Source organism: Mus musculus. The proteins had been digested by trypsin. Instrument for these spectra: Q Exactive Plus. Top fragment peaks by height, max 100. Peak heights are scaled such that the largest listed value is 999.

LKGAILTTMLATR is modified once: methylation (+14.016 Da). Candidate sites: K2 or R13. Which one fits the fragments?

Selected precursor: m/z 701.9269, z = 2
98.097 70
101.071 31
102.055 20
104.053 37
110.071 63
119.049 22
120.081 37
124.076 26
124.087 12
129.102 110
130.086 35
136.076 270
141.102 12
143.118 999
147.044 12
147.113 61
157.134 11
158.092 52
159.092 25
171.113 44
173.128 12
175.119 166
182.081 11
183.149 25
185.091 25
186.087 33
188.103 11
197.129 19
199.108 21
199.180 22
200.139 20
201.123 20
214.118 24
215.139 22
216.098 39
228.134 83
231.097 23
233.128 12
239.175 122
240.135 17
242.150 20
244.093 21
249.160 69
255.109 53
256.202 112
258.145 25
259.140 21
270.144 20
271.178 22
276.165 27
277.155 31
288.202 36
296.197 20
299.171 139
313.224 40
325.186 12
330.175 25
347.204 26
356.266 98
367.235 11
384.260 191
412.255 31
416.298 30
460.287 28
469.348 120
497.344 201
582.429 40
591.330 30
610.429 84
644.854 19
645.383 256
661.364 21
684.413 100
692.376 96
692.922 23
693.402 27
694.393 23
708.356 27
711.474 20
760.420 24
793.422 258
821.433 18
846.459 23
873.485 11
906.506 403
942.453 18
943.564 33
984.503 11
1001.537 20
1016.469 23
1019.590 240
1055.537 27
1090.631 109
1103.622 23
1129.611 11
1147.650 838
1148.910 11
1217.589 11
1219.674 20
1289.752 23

The modification resides on K2; written in full, LK(me)GAILTTMLATR. Localization to K2 is in line with y7 at 793.422, y8 at 906.506 and y11 at 1147.650; localization to R13 is not.

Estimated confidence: 90%
Peaks accounted for: 104.053 immonium M, 158.092 y1-NH3, 175.119 y1, 197.129 int LT-H2O, 200.139 int K(me)G, 215.139 int LT, 239.175 b2-NH3, 242.150 int GAI, 256.202 b2, 259.140 y2-NH3, 271.178 int K(me)GA, 276.165 y2, 296.197 b3-NH3, 313.224 b3, 330.175 y3-NH3, 347.204 y3, 356.266 a4, 367.235 b4-NH3, 384.260 b4, 460.287 y4, 469.348 a5, 497.344 b5, 582.429 a6, 591.330 y5, 610.429 b6, 645.383 y12++, 692.376 y6, 692.922 prec-H2O++, 711.474 b7, 793.422 y7, 906.506 y8, 943.564 b9, 1019.590 y9, 1090.631 y10, 1147.650 y11, 1289.752 y12